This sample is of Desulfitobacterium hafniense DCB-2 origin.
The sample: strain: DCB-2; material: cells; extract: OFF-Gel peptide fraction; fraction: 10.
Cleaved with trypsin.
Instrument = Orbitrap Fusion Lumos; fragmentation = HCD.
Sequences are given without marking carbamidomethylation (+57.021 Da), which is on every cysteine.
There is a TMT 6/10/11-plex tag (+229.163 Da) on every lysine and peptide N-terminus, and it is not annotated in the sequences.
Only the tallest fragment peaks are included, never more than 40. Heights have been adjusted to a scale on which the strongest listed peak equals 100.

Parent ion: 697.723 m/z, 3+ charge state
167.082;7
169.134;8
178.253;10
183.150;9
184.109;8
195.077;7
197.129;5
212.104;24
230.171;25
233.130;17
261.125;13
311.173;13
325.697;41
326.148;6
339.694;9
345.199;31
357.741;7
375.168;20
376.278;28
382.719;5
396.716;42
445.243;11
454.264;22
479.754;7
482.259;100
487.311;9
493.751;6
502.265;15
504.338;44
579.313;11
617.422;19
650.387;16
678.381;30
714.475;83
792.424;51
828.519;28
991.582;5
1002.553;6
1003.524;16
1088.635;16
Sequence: DHPVNPNPYNPLQK - high
Mods: only the fixed ones
Molecular formula: C89[13C]8H149N23[15N]2O26
Calculated mass: 2090.1315 Da
Cleavages seen: 13 of 13
Source protein: Ni/Fe-hydrogenase, b-type cytochrome subunit (Dhaf_2741, B8FWF5)
Observed mass: 2090.147 Da
Residues the ladder does not order: none
Fragment annotation: PV-CO internal (169.134) | NP-CO internal (184.109) | PV internal (197.129) | NP internal (212.104) | whole tag (230.171) | PY-CO internal (233.130) | PY internal (261.125) | PVN internal (311.173) | NPN internal (326.148) | b(4)++ (339.694) | b(1) (345.199) | y(4)++ (357.741) | NPY internal (375.168) | y(1) (376.278) | b(5)++ (396.716) | b(6)++ (445.243) | a(2) (454.264) | b(2) (482.259) | y(2)-NH3 (487.311) | b(7)-NH3++ (493.751) | b(7)++ (502.265) | y(2) (504.338) | b(3) (579.313) | y(3) (617.422) | a(4) (650.387) | b(4) (678.381) | y(4) (714.475) | b(5) (792.424) | y(5) (828.519) | y(6) (991.582) | b(7) (1003.524) | y(7) (1088.635)